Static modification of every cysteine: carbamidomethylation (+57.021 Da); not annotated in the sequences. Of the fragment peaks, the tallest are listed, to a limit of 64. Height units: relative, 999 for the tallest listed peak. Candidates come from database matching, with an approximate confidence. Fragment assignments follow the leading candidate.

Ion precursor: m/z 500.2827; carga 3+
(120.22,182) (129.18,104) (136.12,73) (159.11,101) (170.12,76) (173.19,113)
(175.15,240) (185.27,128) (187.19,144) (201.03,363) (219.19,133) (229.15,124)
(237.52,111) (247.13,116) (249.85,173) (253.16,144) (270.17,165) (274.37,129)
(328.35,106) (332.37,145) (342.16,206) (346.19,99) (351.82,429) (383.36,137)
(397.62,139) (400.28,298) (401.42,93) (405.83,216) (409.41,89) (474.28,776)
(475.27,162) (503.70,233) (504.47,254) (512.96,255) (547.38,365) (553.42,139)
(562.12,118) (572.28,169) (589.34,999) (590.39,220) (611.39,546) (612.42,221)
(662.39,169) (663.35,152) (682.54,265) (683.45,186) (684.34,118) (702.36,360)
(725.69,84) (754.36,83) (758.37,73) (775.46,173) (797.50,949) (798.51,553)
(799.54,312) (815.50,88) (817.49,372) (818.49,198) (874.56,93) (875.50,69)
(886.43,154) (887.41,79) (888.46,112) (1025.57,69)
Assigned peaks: 474.28 = y4 | 589.34 = y5 +D | 702.36 = y6 +I | 351.82 = y6^2 | 817.49 = y7 +D | 409.41 = y7^2 | 888.46 = y8 +A | 270.17 = b2 +LR | 185.27 = b3^2 +V | 249.85 = b4^2 +E | 611.39 = b5 +I | 682.54 = b6 +A | 797.50 = b7 +D | 1025.57 = b9 +ID | 129.18 = y1-18 | 572.28 = y5-17 | 253.16 = b2-17 | 504.47 = b9-18^2 | 342.16 = b6^2 or y3-18 | 475.27 = y4 M+1 | 590.39 = y5 M+1 | 612.42 = b5 M+1 | 798.51 = b7 M+1 | 818.49 = y7 M+1
Likeliest peptide: LRVEIADIDNRGK (confident)
Modifications: none; Chemical formula: C63H111N21O21; Precursor error: -0.0 ppm; Matched intensity: 56%; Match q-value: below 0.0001; Species: Mycolicibacterium smegmatis; Residues the ladder does not order: L1-R2, N10-K13

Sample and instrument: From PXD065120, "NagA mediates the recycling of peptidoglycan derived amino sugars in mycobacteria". Sample source (organism): Mycolicibacterium smegmatis. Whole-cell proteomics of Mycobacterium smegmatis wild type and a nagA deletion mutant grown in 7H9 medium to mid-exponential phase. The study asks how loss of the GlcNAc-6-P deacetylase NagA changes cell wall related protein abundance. Experimental condition: material: whole cells; medium: Middlebrook 7H9; time: mid-exponential phase (OD600 0.8); genotype: wild type. Digestion protease: trypsin. The experiment used Orbitrap Fusion as its mass spectrometer. The fragment scans are low resolution (about ±0.5 m/z).